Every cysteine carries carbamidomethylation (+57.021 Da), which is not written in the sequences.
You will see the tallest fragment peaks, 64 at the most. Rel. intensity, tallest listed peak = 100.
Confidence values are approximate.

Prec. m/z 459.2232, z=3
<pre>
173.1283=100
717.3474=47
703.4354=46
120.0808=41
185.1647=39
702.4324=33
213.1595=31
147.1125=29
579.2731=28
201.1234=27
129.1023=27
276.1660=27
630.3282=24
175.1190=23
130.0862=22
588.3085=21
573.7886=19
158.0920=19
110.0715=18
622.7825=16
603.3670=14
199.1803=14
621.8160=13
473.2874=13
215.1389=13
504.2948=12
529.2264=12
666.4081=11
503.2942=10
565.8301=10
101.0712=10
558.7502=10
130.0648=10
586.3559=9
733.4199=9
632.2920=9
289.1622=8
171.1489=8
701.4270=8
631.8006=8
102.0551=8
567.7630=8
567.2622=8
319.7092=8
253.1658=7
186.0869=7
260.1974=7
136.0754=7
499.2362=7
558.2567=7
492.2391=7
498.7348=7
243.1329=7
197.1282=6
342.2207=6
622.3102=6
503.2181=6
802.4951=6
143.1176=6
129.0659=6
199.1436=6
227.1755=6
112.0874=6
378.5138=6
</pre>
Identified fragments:
* 147.1125 = y1 +K
* 498.7348 = y10²⁺
* 567.2622 = y11²⁺ +H
* 378.5138 = y11³⁺
* 243.1329 = b2 +IE
* 529.2264 = b10²⁺
* 129.1023 = y1-H2O
* 130.0862 = y1-NH3
* 201.1234 = y2-NH3
* 558.2567 = y11-H2O²⁺
* 558.7502 = y11-NH3²⁺
* 622.7825 = y12-H2O²⁺
* 215.1389 = a2
* 102.0551 = Imm-E
* 110.0715 = Imm-H
* 499.2362 = y10²⁺+i
* 567.7630 = y11²⁺+i
Proposed sequence: IEHPGLSIGDTAK with a calcium ion in place of two protons (+37.947 Da); the site is not settled
Confidence: uncertain
Measured neutral mass: 1374.648 Da

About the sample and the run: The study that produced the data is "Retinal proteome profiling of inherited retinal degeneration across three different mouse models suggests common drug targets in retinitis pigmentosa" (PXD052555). Biological source: Mus musculus. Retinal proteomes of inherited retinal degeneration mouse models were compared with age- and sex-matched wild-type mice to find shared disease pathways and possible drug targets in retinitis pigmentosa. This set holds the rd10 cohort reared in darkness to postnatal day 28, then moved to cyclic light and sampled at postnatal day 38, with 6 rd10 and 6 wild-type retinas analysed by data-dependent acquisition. Sample details: material: retina; genotype: wild type; health: healthy; time: postnatal day 38; setting: dark rearing to postnatal day 28, then cyclic light rearing for 9 days; sex: female. The proteins had been digested by trypsin. The fragmentation method was HCD, and the measurements were made on Q Exactive.